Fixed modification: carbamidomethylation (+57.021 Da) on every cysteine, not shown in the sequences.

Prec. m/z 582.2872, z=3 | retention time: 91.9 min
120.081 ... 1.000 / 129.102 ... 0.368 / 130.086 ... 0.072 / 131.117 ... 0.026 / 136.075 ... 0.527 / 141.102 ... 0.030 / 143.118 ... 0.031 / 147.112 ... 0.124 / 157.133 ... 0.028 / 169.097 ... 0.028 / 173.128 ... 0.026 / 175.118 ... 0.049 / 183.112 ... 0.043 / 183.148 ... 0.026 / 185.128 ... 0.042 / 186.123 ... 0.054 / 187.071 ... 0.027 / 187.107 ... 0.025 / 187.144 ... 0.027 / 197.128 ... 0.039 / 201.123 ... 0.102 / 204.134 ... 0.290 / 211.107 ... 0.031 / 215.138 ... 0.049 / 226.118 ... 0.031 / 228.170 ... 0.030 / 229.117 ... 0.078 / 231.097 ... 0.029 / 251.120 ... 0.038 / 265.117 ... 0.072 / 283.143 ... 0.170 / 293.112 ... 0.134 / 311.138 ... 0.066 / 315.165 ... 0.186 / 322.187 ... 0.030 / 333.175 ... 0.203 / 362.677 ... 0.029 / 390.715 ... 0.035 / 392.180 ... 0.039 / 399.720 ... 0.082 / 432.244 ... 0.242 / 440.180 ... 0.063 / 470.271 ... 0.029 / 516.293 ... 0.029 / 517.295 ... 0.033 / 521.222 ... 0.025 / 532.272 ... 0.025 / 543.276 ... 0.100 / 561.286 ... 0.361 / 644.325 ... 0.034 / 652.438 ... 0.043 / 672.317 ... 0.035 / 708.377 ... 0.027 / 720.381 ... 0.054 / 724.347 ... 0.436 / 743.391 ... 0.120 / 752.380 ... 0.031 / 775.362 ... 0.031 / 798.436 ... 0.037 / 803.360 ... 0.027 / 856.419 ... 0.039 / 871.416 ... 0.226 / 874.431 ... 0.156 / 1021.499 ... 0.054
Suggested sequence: VKLTEDGMFYEVEGK (very strong)
Elemental formula: C78H121N17O26S
Calculated mass: 1743.8389 Da
Precursor mass error: +0.5 ppm
Bond coverage: 9 of 14
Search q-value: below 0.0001
Protein match: Translationally-controlled tumor protein homolog (TPT1, A0A671WRH3)
Residues: 20-34
Order not fixed by the main ion series: V1-K2, L3-G7
Fragment matches: immonium F 120.081 | y1-H2O 129.102 | y1-NH3 130.086 | immonium Y 136.075 | y1 147.112 | y2-H2O 186.123 | int. EG 187.071 | y2-NH3 187.107 | int. LT-CO 187.144 | int. LT-H2O 197.128 | int. EV-CO 201.123 | y2 204.134 | int. EV-H2O 211.107 | int. LT 215.138 | b2 228.170 | int. EV 229.117 | int. TE 231.097 | int. YE-CO 265.117 | int. FY-CO 283.143 | int. YE 293.112 | int. FY 311.138 | y3-H2O 315.165 | y3 333.175 | y6 2+ 362.677 | int. YEV 392.180 | y4 432.244 | int. FYE 440.180 | int. YEVE 521.222 | y5-H2O 543.276 | y5 561.286 | y6 724.347 | b7 743.391 | b8-H2O 856.419 | y7 871.416 | b8 874.431 | b9 1021.499

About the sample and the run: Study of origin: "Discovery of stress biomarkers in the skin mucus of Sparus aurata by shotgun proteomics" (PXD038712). In terms of species, the sample is from Sparus aurata. Digestion: trypsin. MS/MS acquired on Q Exactive.